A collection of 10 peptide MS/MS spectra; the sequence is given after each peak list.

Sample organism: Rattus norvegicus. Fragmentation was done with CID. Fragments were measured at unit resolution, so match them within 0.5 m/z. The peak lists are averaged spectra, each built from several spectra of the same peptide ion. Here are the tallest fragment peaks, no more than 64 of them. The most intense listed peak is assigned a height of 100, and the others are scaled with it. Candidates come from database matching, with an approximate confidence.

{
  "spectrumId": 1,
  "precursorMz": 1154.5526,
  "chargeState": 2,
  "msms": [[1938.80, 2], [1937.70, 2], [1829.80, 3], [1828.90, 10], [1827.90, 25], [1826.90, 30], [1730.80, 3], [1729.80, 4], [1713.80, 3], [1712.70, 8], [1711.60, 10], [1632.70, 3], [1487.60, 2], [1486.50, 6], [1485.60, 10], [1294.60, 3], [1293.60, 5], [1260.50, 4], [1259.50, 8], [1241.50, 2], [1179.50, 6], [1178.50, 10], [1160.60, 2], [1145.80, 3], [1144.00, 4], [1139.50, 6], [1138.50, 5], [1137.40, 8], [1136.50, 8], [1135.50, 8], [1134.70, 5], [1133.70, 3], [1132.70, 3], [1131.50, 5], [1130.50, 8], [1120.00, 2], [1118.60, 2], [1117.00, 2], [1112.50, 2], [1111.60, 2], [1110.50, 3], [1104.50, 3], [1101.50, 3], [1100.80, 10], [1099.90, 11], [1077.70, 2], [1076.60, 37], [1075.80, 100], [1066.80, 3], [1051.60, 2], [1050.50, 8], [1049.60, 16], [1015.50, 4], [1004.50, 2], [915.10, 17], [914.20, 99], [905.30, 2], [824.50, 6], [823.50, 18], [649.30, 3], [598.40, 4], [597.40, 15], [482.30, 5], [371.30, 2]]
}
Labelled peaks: {"y3": 371.30, "y5": 597.40, "y7": 823.50, "y9": 1049.60, "y10": 1178.50, "y11": 1293.60, "y14": 1632.70, "y15": 1729.80, "y16": 1826.90, "y16^2+": 914.20, "y19^2+": 1075.80, "b10": 1015.50, "b11": 1130.50, "b12": 1259.50, "b14": 1485.60, "b16": 1711.60, "y10-18": 1160.60, "b11-18": 1112.50, "b12-18": 1241.50, "y5 isotope": 598.40, "y7 isotope": 824.50, "y9 isotope": 1050.50, "b11 isotope": 1131.50, "y10 isotope": 1179.50, "b12 isotope": 1260.50, "y11 isotope": 1294.60, "b14 isotope": 1486.50, "b16 isotope": 1712.70, "y15 isotope": 1730.80, "y16 isotope": 1827.90}
Rank 1: TGPPEPPPLEDEPEPEPEVPR
Estimated probability: 99%
Formula: C102H154N24O37; Calculated monoisotopic mass: 2307.0907 Da; Protein match: Junctophilin-2 (Jph2, Q2PS20); Residues whose order the peaks leave open: T1-G2, P3-E5, P8-E10, P13-E14, P15-E16, P17-E18, V19-R21

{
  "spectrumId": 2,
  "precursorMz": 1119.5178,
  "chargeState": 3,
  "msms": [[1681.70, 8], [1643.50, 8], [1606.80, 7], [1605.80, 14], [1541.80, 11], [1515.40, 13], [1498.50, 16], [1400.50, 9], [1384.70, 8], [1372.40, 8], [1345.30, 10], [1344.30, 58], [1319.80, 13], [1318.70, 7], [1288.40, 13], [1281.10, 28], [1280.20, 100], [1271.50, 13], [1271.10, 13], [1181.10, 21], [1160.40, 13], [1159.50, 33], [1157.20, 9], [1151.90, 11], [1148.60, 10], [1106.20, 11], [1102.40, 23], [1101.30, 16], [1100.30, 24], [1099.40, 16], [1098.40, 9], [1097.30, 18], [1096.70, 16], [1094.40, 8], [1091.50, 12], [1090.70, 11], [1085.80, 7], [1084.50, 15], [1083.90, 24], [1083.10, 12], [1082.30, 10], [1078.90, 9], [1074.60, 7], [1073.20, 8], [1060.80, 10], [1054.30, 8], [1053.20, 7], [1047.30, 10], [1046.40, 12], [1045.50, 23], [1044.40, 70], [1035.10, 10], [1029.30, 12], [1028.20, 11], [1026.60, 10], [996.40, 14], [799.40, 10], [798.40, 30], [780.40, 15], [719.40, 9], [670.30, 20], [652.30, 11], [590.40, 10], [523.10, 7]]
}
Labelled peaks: {"y6": 590.40, "y7": 719.40, "y10": 1044.40, "y11": 1159.50, "y20^2+": 1082.30, "y22^2+": 1181.10, "y24^2+": 1280.20, "y25^2+": 1344.30, "b7": 670.30, "b8": 798.40, "b10": 996.40, "b17": 1681.70, "b20^2+": 1035.10, "b21^2+": 1099.40, "b22^2+": 1157.20, "b25^2+": 1319.80, "b29^2+": 1541.80, "b31^2+": 1605.80, "y24-18^2+": 1271.10, "b7-18": 652.30, "b8-18": 780.40, "b21-18^2+": 1090.70, "b8 isotope": 799.40, "y10 isotope": 1045.50, "y11 isotope": 1160.40}
Rank 1: TVPGSEVQPTPTSSALEEEEEDPDLEDLSGAK
Estimated probability: 90%
Formula: C140H222N34O61; Calculated monoisotopic mass: 3355.5315 Da; Protein match: Zinc finger CCCH-type with G patch domain-containing protein (Zgpat, Q5PPF5); Residues whose order the peaks leave open: T1-V7, P9-T10, P11-T12, S13-E17, P23-L25, D27-S29, G30-A31

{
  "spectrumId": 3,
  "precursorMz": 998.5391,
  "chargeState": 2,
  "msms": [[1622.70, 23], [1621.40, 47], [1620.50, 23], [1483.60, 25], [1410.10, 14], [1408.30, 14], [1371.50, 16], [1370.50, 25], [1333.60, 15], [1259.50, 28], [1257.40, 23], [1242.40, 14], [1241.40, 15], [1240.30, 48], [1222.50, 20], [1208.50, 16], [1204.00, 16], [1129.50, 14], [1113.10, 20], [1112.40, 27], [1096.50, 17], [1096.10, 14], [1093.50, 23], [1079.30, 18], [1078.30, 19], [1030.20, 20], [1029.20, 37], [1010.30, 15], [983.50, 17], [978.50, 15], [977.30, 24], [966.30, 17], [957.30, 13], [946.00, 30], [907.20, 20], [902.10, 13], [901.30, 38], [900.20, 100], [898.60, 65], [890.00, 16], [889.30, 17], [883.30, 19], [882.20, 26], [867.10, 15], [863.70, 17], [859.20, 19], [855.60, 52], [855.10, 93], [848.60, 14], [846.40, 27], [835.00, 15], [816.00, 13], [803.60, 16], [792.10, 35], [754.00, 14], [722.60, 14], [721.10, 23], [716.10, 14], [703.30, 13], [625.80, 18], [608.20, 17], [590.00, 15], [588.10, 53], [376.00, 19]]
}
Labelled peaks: {"y4": 376.00, "y6": 588.10, "y7": 716.10, "y9": 900.20, "y11": 1129.50, "y12": 1257.40, "y13": 1370.50, "y14": 1483.60, "y16^2+": 855.10, "y17^2+": 898.60, "b10": 1096.50, "y11-17": 1112.40, "b6-18": 608.20, "b9-18": 977.30, "b10-18": 1078.30, "y9 isotope": 901.30, "y13 isotope": 1371.50}
Rank 1: SLSPQLLQQTPSKPDGATK
Estimated probability: 99%
Formula: C86H146N24O30; Calculated monoisotopic mass: 1995.0637 Da; Protein match: SH3 and multiple ankyrin repeat domains protein 2 (Shank2, Q9QX74); Residues whose order the peaks leave open: S1-L2, P4-Q5, Q9-T10, P11-S12, P14-D15, G16-K19

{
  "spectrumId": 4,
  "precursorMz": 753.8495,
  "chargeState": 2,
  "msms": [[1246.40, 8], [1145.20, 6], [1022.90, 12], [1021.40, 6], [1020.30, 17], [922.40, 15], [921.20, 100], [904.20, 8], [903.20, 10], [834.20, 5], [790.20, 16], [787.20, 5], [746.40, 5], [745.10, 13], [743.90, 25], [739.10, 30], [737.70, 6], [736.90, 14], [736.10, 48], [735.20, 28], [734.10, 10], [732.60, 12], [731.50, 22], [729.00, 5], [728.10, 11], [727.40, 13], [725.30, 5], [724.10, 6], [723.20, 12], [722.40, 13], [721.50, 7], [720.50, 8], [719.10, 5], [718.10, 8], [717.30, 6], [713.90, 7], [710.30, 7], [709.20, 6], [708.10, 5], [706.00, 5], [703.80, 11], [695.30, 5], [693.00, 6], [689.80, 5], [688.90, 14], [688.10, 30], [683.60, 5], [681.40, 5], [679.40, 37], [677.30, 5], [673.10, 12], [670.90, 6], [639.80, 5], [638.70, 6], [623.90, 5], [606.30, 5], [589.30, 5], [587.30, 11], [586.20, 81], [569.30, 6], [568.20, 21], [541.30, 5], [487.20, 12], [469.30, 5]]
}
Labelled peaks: {"y7": 834.20, "y8": 921.20, "y9": 1020.30, "b5": 487.20, "b6": 586.20, "b7": 673.10, "b8": 787.20, "b11": 1145.20, "b12": 1246.40, "y8-18": 903.20, "b5-18": 469.30, "b6-18": 568.20, "b6 isotope": 587.30, "y9 isotope": 1021.40}
Rank 1: SATQVVSNDENTEL
Estimated probability: 90%
Formula: C60H99N17O28; Calculated monoisotopic mass: 1505.6845 Da; Protein match: Bridging integrator 2 (Bin2, Q68FR2); Residues whose order the peaks leave open: S1-V5, D9-N11, E13-L14

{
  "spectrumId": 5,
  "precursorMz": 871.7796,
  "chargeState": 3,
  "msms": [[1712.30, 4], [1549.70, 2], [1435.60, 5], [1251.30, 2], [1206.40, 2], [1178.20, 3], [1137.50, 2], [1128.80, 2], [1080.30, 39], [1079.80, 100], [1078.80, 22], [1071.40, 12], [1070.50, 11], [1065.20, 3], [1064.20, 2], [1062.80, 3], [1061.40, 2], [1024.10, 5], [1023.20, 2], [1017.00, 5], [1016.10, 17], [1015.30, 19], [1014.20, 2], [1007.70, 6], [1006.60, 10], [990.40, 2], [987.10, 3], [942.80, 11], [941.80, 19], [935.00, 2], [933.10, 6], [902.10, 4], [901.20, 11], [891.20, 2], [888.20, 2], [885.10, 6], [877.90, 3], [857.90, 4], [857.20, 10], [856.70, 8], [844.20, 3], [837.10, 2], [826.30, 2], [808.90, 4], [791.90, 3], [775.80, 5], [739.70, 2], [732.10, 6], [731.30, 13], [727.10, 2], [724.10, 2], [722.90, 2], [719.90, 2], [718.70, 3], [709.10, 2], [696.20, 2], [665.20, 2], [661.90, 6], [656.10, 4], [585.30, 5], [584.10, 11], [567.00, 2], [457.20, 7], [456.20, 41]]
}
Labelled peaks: {"y4": 456.20, "y5": 584.10, "y6": 731.30, "y7": 844.20, "y8": 901.20, "b12^2+": 661.90, "b13": 1435.60, "b14": 1549.70, "b15^2+": 857.20, "b17^2+": 941.80, "b18^2+": 1015.30, "b19^2+": 1079.80, "y7-18": 826.30, "b9-18": 990.40, "b18-18^2+": 1006.60, "b19-18^2+": 1070.50, "y4 isotope": 457.20, "y8 isotope": 902.10}
Rank 1: VLC[Carbamidomethyl]ALNHSLQDALNYGLFQPPSR
Estimated probability: 99%
Formula: C116H181N33O34S; Calculated monoisotopic mass: 2612.3169 Da; Protein match: SH3 and multiple ankyrin repeat domains protein 3 (Shank3, Q9JLU4); Residues whose order the peaks leave open: V1-A12, P20-R23

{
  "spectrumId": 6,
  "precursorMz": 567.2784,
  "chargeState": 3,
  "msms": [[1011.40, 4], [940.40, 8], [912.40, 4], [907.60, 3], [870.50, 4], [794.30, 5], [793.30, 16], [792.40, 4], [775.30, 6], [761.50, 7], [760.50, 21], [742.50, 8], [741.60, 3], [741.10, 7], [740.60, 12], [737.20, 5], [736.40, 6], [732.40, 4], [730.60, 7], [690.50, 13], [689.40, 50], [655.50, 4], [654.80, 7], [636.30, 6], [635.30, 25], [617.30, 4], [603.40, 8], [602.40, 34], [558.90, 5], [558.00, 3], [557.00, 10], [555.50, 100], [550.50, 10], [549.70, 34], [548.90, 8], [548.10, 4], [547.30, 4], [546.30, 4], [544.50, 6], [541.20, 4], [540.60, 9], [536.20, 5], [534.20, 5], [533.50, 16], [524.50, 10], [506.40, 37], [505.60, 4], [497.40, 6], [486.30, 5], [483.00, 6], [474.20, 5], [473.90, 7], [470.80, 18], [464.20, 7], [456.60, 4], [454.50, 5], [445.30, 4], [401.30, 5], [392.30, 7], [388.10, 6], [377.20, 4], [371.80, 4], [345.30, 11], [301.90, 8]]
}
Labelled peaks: {"y4": 392.30, "y6": 602.40, "y6^2+": 301.90, "y7": 689.40, "y7^2+": 345.30, "y8": 760.50, "y9": 907.60, "y11^2+": 533.50, "b5": 536.20, "b6": 635.30, "b7": 736.40, "b8": 793.30, "b9": 940.40, "b9^2+": 470.80, "b10": 1011.40, "b10^2+": 506.40, "b11^2+": 549.70, "b13^2+": 654.80, "y11-18^2+": 524.50, "b6-18": 617.30, "y6 isotope": 603.40, "b6 isotope": 636.30, "y7 isotope": 690.50, "y8 isotope": 761.50, "b8 isotope": 794.30}
Rank 1: TTDM[Oxidation]AVTGFASPLSTGK
Estimated probability: 99%
Formula: C72H118N18O27S; Calculated monoisotopic mass: 1698.8135 Da; Residues whose order the peaks leave open: T1-A5, P12-L13, S14-K17

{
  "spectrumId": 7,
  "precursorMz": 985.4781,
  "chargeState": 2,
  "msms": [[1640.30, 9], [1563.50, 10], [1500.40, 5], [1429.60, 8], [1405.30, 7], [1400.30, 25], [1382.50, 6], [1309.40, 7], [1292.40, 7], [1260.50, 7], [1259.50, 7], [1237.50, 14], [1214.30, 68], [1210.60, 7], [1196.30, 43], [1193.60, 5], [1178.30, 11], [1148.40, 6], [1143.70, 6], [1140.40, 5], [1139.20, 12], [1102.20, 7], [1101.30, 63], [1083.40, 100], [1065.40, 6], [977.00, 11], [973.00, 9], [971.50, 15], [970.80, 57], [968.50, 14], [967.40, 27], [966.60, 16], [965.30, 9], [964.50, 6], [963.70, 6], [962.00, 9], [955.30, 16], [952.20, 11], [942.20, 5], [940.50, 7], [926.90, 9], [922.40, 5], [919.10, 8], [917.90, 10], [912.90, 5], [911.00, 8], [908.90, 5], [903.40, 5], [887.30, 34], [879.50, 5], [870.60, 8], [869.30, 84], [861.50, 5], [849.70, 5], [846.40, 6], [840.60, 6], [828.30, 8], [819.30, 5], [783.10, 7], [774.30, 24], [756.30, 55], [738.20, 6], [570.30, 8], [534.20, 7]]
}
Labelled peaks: {"y5": 570.30, "y7": 756.30, "y8": 869.30, "y10": 1083.40, "y11": 1196.30, "y12": 1309.40, "b7": 774.30, "b8": 887.30, "b10": 1101.30, "b11": 1214.30, "b13": 1400.30, "b14": 1563.50, "y7-18": 738.20, "y10-18": 1065.40, "y11-18": 1178.30, "b13-18": 1382.50, "b10 isotope": 1102.20}
Rank 1: TEVSDEILTILGEYDSSV
Estimated probability: 90%
Formula: C85H136N18O35; Calculated monoisotopic mass: 1968.9415 Da; Residues whose order the peaks leave open: T1-E6, T9-I10, G12-E13, D15-V18

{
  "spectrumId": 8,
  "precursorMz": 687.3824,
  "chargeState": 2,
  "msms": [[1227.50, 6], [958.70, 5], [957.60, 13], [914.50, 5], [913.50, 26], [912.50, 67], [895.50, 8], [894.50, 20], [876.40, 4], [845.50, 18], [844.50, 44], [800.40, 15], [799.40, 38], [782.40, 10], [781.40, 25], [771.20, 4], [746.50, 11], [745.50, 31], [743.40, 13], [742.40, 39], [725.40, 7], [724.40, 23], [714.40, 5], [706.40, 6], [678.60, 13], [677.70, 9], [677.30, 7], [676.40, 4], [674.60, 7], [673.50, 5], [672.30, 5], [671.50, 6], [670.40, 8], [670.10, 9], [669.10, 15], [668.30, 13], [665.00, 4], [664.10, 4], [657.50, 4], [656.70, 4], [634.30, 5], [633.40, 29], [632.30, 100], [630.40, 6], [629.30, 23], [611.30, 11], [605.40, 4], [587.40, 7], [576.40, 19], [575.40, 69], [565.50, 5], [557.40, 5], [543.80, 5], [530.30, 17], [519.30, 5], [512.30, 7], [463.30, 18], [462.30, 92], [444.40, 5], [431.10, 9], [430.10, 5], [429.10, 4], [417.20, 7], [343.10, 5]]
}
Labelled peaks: {"y4": 462.30, "y5": 575.40, "y6": 632.30, "y7": 745.50, "b6": 629.30, "b7": 742.40, "b8": 799.40, "b9": 912.50, "y5-18": 557.40, "b6-18": 611.30, "b7-18": 724.40, "b8-18": 781.40, "b9-18": 894.50, "a7": 714.40, "precursor-18^2+": 678.60, "y4 isotope": 463.30, "y5 isotope": 576.40, "b6 isotope": 630.40, "y6 isotope": 633.40, "b7 isotope": 743.40, "y7 isotope": 746.50, "b8-18 isotope": 782.40, "b8 isotope": 800.40, "b9-18 isotope": 895.50, "b9 isotope": 913.50}
Rank 1: SGVHTFLGIPFAK
Estimated probability: 99%
Formula: C66H100N16O16; Calculated monoisotopic mass: 1372.7503 Da; Protein match: Pyrethroid hydrolase Ces2e (Ces2e, G3V7J5); Residues whose order the peaks leave open: S1-F6, P10-K13

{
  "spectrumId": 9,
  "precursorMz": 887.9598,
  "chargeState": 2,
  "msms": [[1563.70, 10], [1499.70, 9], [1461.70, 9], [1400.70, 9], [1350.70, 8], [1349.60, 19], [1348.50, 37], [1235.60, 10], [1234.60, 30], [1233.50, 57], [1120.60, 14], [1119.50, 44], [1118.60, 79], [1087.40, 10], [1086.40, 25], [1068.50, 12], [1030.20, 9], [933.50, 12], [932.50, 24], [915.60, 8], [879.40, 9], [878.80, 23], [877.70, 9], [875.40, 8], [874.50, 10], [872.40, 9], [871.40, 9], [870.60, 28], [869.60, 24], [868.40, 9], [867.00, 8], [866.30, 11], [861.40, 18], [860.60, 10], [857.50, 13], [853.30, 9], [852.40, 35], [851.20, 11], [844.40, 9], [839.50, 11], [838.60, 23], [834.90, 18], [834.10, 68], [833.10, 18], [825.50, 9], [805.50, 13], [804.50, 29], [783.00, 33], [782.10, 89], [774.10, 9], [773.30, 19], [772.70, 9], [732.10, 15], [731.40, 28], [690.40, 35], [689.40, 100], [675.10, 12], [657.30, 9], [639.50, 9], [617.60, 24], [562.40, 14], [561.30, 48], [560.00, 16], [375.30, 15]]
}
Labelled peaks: {"y3": 375.30, "y4": 561.30, "y5": 689.40, "y6": 804.50, "y7": 932.50, "y8": 1118.60, "y8^2+": 560.00, "y9": 1233.50, "y9^2+": 617.60, "y10": 1348.50, "y10^2+": 675.10, "y11": 1461.70, "y11^2+": 731.40, "y12^2+": 782.10, "y13^2+": 838.60, "b6": 657.30, "b9": 1086.40, "b11": 1400.70, "b12": 1499.70, "b7-18": 825.50, "b9-18": 1068.50, "precursor-18^2+": 878.80, "y4 isotope": 562.40, "y5 isotope": 690.40, "y6 isotope": 805.50, "y7 isotope": 933.50, "b9 isotope": 1087.40, "y8 isotope": 1119.50, "y9 isotope": 1234.60, "y10 isotope": 1349.60}
Rank 1: VLTLDDWQDKWVTR
Estimated probability: 99%
Formula: C81H123N21O24; Calculated monoisotopic mass: 1773.9050 Da; Protein match: Thiopurine S-methyltransferase (Tpmt, Q9Z0T0); Residues whose order the peaks leave open: T13-R14

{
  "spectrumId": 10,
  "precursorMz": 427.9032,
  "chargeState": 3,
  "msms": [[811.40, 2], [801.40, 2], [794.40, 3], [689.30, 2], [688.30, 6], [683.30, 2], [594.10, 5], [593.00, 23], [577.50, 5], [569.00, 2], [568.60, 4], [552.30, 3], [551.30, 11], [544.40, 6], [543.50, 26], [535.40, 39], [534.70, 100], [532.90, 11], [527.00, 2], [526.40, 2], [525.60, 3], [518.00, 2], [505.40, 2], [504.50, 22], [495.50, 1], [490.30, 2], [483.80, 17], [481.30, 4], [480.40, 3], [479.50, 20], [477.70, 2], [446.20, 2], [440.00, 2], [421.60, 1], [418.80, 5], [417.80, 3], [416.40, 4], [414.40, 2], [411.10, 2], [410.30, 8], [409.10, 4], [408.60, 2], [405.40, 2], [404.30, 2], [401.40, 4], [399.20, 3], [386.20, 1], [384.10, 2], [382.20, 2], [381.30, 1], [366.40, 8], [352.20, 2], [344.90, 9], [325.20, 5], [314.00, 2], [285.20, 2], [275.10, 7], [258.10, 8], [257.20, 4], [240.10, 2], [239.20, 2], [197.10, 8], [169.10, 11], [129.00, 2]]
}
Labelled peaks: {"y2": 275.10, "y4": 551.30, "y5": 688.30, "y5^2+": 344.90, "y6": 801.40, "y6^2+": 401.40, "y8^2+": 479.50, "y9^2+": 543.50, "y10^2+": 593.00, "b2": 197.10, "b3": 325.20, "b5": 481.30, "b7^2+": 366.40, "b9^2+": 504.50, "y2-18": 257.20, "y2-17": 258.10, "a2": 169.10, "y9-18^2+ or y9-17^2+": 534.70, "y4 isotope": 552.30, "y5 isotope": 689.30}
Rank 1: PVQGVIHFEQK
Estimated probability: 99%
Formula: C59H92N16O16; Calculated monoisotopic mass: 1280.6877 Da; Protein match: Superoxide dismutase [Cu-Zn] (Sod1, P07632); Residues whose order the peaks leave open: G4-V5, F8-E9, Q10-K11